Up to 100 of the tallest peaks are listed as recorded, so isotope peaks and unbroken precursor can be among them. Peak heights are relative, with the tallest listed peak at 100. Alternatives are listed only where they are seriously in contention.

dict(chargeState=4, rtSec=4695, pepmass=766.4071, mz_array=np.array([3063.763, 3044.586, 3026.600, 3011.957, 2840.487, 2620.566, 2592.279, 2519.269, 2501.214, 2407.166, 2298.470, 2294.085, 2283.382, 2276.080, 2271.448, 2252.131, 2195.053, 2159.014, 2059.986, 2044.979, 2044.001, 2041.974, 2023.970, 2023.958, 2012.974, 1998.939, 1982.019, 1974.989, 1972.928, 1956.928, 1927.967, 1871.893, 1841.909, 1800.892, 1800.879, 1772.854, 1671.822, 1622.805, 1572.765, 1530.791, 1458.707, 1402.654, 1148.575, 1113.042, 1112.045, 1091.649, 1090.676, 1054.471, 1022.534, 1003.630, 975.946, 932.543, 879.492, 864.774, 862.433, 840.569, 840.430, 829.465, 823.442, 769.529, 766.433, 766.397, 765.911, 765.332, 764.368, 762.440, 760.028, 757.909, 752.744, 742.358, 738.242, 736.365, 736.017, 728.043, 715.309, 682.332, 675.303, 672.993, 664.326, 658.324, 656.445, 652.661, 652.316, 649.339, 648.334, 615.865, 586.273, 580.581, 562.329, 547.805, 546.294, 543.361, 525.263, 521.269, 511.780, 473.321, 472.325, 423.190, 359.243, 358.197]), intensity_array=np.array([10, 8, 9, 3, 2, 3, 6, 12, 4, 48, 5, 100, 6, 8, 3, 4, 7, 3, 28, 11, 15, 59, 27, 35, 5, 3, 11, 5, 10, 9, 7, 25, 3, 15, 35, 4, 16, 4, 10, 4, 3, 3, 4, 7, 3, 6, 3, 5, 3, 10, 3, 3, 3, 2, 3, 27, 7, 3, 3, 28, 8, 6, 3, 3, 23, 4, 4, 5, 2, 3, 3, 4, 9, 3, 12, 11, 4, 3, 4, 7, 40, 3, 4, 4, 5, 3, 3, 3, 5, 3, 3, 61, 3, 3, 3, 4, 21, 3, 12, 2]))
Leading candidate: NRWEEPNQKLYNVEATSYALLALLAR, probability 99%
Monoisotopic mass: 3061.5985 Da
Precursor error: +0.3 ppm
Intensity explained: 57%
Bond coverage: 17 of 25
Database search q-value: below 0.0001
Observed mass: 3061.599 Da
Assigned peaks:
359.243  y3
423.190  internal ATSY
472.325  y4
543.361  y5
586.273  b4
648.334  b10++
656.445  y6
658.324  b16+++
715.309  b5
769.529  y7
840.569  y8
1003.630  y9
1054.471  b8
1090.676  y10
1112.045  b18++
1458.707  b11
1572.765  b12
1671.822  b13
1800.879  b14
1871.893  b15
1972.928  b16
2041.974  b17-H2O
2059.986  b17
2276.080  b19-H2O
2294.085  b19
2407.166  b20

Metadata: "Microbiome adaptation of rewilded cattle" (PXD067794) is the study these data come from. This sample is of Bos taurus origin. Recorded for this sample: material: feces; setting: rewilded free-ranging herd, forest and coastal foraging; extract: microbial cell protein, in-gel tryptic digest. Cleaved with trypsin. Data were collected on timsTOF Pro.